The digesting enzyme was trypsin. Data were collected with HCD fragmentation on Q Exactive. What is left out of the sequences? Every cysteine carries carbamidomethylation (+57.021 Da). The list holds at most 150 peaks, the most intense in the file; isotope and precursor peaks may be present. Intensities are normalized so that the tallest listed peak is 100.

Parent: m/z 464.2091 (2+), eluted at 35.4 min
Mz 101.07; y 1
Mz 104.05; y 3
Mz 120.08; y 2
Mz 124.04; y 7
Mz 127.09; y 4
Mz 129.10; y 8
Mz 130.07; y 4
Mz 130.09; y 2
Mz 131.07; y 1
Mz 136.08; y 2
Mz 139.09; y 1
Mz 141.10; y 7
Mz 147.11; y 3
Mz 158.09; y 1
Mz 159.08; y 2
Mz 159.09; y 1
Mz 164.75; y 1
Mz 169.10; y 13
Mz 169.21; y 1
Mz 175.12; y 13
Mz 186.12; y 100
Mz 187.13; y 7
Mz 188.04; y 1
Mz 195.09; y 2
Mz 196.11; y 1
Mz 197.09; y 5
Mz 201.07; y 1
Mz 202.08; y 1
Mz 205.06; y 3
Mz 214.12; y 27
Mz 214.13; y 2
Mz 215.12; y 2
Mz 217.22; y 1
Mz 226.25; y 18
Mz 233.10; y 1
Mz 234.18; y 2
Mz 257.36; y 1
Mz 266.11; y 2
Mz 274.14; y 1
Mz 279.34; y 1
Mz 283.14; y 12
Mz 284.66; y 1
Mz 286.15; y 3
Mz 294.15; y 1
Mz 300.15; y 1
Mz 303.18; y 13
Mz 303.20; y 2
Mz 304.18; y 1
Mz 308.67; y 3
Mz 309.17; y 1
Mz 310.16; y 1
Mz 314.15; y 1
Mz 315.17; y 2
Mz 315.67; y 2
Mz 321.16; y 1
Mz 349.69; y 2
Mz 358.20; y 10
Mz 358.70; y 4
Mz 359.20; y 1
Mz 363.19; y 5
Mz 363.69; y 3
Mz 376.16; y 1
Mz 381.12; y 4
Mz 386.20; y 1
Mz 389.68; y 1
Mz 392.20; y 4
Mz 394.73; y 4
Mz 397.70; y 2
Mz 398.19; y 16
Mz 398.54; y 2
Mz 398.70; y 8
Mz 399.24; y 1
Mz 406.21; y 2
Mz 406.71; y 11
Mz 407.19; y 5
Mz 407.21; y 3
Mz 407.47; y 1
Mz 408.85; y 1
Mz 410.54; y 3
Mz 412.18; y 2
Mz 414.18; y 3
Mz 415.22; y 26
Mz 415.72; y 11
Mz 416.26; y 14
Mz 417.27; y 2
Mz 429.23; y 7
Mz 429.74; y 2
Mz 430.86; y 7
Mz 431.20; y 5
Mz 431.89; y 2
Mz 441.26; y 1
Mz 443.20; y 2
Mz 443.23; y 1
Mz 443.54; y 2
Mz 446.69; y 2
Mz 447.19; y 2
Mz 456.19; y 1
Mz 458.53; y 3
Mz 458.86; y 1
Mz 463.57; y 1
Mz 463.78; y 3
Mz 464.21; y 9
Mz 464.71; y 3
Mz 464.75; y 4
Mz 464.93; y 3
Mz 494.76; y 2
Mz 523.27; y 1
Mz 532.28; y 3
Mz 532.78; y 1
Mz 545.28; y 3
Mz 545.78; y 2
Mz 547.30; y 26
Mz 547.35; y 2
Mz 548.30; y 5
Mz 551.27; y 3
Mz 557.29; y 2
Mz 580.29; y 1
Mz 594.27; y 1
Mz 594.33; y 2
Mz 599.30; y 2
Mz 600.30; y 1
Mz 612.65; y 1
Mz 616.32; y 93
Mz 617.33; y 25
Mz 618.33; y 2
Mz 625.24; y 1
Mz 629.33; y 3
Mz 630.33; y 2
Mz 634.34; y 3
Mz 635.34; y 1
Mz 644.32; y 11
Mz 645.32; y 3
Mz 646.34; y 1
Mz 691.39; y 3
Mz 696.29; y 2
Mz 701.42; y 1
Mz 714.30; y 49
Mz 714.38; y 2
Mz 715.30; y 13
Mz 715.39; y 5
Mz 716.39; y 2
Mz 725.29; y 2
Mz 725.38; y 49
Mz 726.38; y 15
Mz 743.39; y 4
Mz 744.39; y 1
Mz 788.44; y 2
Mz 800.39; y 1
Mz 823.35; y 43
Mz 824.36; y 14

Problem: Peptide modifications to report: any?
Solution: Yes, the peptide has phosphorylation on S3.

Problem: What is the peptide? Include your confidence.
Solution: NVS[Phospho]MIQR - 99%

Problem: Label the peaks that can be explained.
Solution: Imm-Q = 101.07, Imm-M = 104.05, y1-NH3 = 158.09, y1 = 175.12, a2 = 186.12, a2 iso1 = 187.13, b2-H2O = 196.11, b2-NH3 = 197.09, b2 = 214.12, b2 iso1 = 215.12, b3-H3PO4 = 283.14, y2-NH3 = 286.15, y2 = 303.18, y2 iso1 = 304.18, y5-H3PO4++ = 308.67, y5-H3PO4++ iso1 = 309.17, y6-H3PO4++ = 358.20, y6-H3PO4++ iso1 = 358.70, y6-H3PO4++ iso2 = 359.20, b3 = 381.12, y3-NH3 = 399.24, y6++ = 407.19, b4-H3PO4 = 414.18, precursor-H3PO4++ = 415.22, precursor-H3PO4++ iso1 = 415.72, y3 = 416.26, y3 iso1 = 417.27, precursor++ = 464.21, precursor++ iso1 = 464.71, y4 = 547.30, y4 iso1 = 548.30, y5-H3PO4 = 616.32, y5-H3PO4 iso1 = 617.33, y5-H3PO4 iso2 = 618.33, b5 = 625.24, y5-H2O = 696.29, y5 = 714.30, y5 iso1 = 715.30, y6-H3PO4 = 715.39, y6-H3PO4 iso1 = 716.39

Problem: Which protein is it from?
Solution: (thale cress) hypothetical protein (AT9943_LOCUS13906, A0A7G2ESA0), residues 684 to 690 (shared; other genes: 9).

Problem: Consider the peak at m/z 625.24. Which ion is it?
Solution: The ion at m/z 625.24 is b5, corresponding to the first 5 residues (NVSMI), charge 1+.

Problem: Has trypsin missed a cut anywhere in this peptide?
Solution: Missed cleavages: none.

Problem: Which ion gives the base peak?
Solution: The peak at m/z 186.12 belongs to a2, i.e. the first 2 residues (NV), charge 1+, minus CO.